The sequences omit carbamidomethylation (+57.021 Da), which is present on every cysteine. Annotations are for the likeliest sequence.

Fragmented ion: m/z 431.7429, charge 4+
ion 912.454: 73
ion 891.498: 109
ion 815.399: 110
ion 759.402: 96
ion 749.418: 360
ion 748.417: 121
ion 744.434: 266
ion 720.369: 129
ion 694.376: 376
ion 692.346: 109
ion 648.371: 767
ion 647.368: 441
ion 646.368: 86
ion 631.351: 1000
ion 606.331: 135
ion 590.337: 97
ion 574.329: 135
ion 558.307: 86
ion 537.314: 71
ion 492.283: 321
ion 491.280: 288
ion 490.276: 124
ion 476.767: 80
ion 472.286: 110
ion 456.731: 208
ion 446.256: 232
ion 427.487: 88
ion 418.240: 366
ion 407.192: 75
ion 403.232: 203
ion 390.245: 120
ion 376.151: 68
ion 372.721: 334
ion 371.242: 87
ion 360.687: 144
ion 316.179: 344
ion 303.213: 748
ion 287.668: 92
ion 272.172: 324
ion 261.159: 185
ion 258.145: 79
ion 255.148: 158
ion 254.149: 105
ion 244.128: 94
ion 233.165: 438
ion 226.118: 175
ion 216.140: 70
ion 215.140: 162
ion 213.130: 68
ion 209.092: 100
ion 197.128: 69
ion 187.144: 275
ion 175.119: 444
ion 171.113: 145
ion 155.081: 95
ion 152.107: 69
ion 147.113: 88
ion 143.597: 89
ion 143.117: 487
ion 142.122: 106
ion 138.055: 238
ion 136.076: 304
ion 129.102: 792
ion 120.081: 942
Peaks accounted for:
imm F	120.08
y1-H2O	129.10
y1	147.11
b2-H2O	226.12
b2	244.13
y2-H2O	258.15
y7^2	372.72
prec-NH3^4	427.49
y8^2	446.26
b5	606.33
y7	744.43
b7-NH3	759.40
y8	891.50
Top candidate: KDPKHGLGFQIIGGEK, 90%
Modified residues: none | Theoretical neutral mass: 1722.9417 Da | Error: +0.5 ppm | Share of listed intensity explained: 23% | Taxon: Mus musculus | Precursor neutral mass: 1722.942 Da

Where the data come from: The sample was sourced from Mus musculus. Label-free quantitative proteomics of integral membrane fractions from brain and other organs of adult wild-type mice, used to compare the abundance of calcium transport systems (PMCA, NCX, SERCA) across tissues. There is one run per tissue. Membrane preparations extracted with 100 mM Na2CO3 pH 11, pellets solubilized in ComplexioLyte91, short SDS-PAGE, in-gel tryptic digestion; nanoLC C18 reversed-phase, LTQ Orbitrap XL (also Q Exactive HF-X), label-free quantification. Sample details: genotype: wild type; material: spleen; extract: integral membrane fraction (carbonate-extracted); time: adult. Protease: trypsin.